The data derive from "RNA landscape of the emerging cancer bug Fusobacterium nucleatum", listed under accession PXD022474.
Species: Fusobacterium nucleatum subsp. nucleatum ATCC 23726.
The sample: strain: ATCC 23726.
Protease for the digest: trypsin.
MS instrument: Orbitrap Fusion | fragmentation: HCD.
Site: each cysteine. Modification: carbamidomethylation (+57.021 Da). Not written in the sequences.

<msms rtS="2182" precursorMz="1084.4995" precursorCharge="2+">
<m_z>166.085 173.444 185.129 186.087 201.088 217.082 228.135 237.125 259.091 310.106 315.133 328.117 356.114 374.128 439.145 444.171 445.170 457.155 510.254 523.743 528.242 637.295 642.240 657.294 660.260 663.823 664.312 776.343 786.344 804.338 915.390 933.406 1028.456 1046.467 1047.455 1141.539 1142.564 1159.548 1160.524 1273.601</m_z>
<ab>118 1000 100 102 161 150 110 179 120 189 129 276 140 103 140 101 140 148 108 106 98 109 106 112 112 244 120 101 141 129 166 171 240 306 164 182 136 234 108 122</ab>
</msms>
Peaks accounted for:
  166.085 y1 +F
  237.125 y2 +A
  804.338 b6
  1046.467 b8 +EL
  1159.548 b9 +L
  1273.601 b10 +N
  637.295 b10 2+
  510.254 b4-H2O
  657.294 b5-H2O
  1028.456 b8-H2O
  1141.539 b9-H2O
  663.823 b11-H2O 2+
  664.312 b11-NH3 2+
  776.343 a6
  444.171 internal NAEE
Putative peptide: (ac)-LDKEM(ox)EELLNAEEDTIAF
P(correct): 35%